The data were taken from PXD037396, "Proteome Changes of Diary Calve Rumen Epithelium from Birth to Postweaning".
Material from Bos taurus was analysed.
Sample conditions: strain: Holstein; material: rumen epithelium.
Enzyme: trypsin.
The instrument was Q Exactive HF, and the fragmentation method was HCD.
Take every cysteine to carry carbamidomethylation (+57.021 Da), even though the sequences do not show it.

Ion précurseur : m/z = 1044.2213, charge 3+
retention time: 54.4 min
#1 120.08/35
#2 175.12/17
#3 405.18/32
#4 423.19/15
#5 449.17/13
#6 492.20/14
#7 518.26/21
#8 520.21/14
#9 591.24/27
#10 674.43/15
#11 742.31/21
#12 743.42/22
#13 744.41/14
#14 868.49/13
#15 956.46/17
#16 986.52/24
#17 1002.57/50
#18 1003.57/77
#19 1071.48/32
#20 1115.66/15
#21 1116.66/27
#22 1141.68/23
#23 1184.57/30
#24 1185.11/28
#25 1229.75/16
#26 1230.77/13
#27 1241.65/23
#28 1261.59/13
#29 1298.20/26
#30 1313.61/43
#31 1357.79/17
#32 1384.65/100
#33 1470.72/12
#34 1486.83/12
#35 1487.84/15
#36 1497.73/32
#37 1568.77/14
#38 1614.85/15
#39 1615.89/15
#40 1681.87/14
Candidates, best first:
  SSFTILLSNTETQEEKEILVLLEHQTK (0.60)
  anything else (0.40)
Ions assigned:
868.49  y7
1185.11  y20²⁺
1241.65  y21²⁺
1298.20  y22²⁺
423.19  b4
405.18  b4-H2O
518.26  b5-H2O
120.08  F immonium